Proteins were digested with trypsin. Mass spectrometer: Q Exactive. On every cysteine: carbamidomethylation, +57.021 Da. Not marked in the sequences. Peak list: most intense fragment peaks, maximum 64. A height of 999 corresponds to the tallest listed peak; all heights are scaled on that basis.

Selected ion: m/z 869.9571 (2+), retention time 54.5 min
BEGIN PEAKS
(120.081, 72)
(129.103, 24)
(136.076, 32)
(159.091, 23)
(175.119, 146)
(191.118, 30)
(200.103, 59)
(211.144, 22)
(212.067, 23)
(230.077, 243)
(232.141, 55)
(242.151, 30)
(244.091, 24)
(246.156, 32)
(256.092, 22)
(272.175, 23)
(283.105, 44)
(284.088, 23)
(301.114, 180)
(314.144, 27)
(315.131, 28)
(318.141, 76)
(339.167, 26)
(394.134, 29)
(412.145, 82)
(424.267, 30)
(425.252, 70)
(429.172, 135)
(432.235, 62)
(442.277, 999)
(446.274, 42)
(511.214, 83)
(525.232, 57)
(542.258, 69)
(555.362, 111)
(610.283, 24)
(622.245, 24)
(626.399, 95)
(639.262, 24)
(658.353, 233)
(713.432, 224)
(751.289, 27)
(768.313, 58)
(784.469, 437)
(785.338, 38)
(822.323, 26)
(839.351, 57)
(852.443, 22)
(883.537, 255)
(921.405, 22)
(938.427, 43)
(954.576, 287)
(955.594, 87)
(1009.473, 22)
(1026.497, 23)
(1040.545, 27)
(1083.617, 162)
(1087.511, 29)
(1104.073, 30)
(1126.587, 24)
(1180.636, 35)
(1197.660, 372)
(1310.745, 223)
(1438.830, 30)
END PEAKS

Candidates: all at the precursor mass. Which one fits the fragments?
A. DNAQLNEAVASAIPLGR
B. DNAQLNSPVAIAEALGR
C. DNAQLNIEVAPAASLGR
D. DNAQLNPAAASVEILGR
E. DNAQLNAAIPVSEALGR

DNAQLNEAVASAIPLGR, option A.

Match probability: 0.98
Ion assignments:
y1	175.119
y2	232.141
y4	442.277
y5	555.362
y6	626.399
y7	713.432
y8	784.469
y9	883.537
y10	954.576
y11	1083.617
y12	1197.660
y13	1310.745
b2	230.077
b3	301.114
b4	429.172
b5	542.258
b7	785.338
y4-18	424.267
y4-17	425.252
y12-17	1180.636
b2-18	212.067
b3-18	283.105
b3-17	284.088
b4-17	412.145
b5-17	525.232
b7-17	768.313
b8-17	839.351
b9-17	938.427
internal AQ	200.103
internal IP	211.144
internal QL	242.151
internal NE	244.091
internal NAQ	314.144
internal NEA	315.131